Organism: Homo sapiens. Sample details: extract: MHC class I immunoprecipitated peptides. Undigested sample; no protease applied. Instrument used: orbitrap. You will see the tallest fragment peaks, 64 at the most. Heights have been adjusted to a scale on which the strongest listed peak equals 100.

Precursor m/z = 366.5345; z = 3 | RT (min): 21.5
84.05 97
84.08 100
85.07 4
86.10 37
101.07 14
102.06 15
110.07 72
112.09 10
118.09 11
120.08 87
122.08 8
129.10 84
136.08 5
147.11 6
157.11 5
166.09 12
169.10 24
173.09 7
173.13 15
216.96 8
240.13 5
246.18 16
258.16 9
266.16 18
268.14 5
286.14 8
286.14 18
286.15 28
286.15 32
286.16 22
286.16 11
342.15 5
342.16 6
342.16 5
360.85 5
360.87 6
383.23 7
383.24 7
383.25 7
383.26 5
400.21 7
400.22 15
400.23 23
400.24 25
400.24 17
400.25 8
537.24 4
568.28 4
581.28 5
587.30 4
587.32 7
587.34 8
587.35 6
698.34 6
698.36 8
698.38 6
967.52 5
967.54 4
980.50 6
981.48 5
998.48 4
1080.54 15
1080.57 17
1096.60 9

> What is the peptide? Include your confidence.
REPQGFHKV, probability 99%

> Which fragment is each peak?
| m/z | ion |
|---|---|
| 84.05 | imm. E-H2O |
| 84.08 | imm. K-NH3 |
| 101.07 | imm. Q |
| 102.06 | imm. E |
| 110.07 | imm. H |
| 112.09 | imm. R-NH3 |
| 118.09 | y1 |
| 120.08 | imm. F |
| 246.18 | y2 |
| 258.16 | a2 |
| 268.14 | b2-H2O |
| 286.15 | b2 |
| 342.16 | int. GFH |
| 383.24 | y3 |
| 568.28 | b5 |
| 587.34 | y5 |
| 698.34 | b6-NH3 |
| 698.36 | y6-NH3 |
| 980.50 | b8 |